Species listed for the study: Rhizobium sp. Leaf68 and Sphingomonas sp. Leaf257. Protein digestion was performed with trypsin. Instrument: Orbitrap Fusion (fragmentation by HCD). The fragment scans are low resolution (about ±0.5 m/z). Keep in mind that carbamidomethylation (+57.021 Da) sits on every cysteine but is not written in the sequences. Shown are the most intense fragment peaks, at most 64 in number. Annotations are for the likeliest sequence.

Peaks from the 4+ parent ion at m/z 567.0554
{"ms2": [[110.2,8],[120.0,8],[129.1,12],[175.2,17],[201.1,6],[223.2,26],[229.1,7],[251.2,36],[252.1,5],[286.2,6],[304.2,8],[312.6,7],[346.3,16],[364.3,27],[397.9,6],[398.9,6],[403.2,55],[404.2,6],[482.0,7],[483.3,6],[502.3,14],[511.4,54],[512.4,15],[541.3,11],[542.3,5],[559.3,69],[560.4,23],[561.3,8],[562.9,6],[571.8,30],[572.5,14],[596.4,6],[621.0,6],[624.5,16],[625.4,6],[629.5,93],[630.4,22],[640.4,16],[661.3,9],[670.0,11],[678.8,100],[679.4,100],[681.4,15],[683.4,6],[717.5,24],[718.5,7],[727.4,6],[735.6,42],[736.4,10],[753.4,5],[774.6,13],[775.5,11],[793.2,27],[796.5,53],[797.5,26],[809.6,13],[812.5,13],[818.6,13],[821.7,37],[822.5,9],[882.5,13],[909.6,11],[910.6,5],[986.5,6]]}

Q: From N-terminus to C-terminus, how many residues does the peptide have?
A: Residues: 21.

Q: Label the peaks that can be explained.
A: y1 (175.2) | y2 (304.2) | y3 (403.2) | y4 (502.3) | y5 (559.3) | y6 (630.4) | y10 (986.5) | y11^2+ (571.8) | y12^2+ (629.5) | y13^2+ (678.8) | y14^2+ (735.6) | y15^2+ (793.2) | y16^2+ (821.7) | b2 (251.2) | b3 (364.3) | b4 (511.4) | b5 (624.5) | b6 (681.4) | b7 (796.5) | b8 (909.6) | b11^2+ (640.4) | b15^2+ (818.6) | b17^2+ (882.5) | y2-18 (286.2) | y5-18 (541.3) | y13-18^2+ (670.0) | y16-18^2+ (812.5) | b3-18 (346.3) | b15-18^2+ (809.6) | a2 (223.2) | y7 or b13^2+ (717.5) | imm(F) (120.0) | y3 M+1 (404.2) | b4 M+1 (512.4) | y5-18 M+1 (542.3) | y5 M+1 (560.4) | b5 M+1 (625.4) | b7 M+1 (797.5) | b8 M+1 (910.6)

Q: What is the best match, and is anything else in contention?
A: HIIFLGDLVDRGPDSAGVVER
Chance of being right: 99%
Competing matches: nothing close

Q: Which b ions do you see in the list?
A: b2, b3, b4, b5, b6, b7, b8, b11, b15 and b17.

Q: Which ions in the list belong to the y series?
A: y1, y2, y3, y4, y5, y6, y10, y11, y12, y13, y14, y15 and y16.